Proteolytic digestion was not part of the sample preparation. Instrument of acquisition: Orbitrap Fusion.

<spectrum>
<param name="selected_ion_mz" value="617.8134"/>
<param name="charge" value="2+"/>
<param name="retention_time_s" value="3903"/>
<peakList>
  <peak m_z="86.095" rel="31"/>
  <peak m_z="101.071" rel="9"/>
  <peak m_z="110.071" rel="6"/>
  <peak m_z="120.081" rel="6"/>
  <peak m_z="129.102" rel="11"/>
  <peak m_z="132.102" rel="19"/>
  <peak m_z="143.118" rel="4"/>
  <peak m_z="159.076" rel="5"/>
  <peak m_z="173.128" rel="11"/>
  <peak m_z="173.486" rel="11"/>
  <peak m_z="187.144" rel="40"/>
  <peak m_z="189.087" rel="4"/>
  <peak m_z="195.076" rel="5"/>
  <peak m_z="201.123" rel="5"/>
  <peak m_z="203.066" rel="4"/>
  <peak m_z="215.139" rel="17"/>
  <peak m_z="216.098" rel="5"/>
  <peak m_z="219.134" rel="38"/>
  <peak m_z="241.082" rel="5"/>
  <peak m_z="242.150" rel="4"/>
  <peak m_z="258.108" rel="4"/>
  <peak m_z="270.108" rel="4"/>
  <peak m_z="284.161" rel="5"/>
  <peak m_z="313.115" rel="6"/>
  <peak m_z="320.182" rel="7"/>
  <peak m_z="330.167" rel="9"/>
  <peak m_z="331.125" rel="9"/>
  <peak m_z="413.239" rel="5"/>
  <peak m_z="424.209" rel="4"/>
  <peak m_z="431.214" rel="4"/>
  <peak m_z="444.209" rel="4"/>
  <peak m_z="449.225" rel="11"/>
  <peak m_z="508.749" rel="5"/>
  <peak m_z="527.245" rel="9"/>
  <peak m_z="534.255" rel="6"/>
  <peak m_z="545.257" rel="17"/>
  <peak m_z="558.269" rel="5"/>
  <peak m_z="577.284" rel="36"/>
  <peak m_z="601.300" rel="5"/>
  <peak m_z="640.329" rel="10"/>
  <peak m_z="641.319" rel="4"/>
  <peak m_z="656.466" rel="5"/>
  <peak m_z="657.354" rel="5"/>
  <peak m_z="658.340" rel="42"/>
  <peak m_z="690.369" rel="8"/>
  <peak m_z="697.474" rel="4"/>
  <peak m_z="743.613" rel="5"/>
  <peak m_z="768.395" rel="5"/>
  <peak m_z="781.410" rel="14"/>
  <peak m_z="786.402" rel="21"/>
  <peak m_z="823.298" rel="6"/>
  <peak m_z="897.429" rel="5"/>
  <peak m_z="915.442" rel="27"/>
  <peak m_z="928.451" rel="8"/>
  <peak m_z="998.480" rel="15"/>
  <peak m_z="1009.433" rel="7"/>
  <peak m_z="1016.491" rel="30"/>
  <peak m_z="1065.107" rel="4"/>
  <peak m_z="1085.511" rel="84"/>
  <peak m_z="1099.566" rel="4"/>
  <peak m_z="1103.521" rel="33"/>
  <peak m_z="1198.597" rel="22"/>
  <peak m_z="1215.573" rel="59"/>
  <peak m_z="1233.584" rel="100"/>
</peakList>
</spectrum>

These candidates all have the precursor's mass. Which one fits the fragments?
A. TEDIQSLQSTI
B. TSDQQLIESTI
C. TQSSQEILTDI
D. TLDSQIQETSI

(D)

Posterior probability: 99%
Fragment annotation: 132.10: y1 | 219.13: y2 | 320.18: y3 | 449.23: y4 | 577.28: y5 | 690.37: y6 | 215.14: b2 | 330.17: b3 | 545.26: b5 | 658.34: b6 | 786.40: b7 | 915.44: b8 | 1016.49: b9 | 1103.52: b10 | 201.12: y2-H2O | 431.21: y4-H2O | 527.25: b5-H2O | 640.33: b6-H2O | 641.32: b6-NH3 | 768.40: b7-H2O | 897.43: b8-H2O | 998.48: b9-H2O | 1085.51: b10-H2O | 187.14: a2 | 189.09: int TS | 203.07: int DS | 216.10: int SQ | 242.15: int QI | 258.11: int QE | 313.12: int DSQ-H2O | 331.13: int DSQ | 444.21: int LDSQ | 86.10: imm L/I | 101.07: imm Q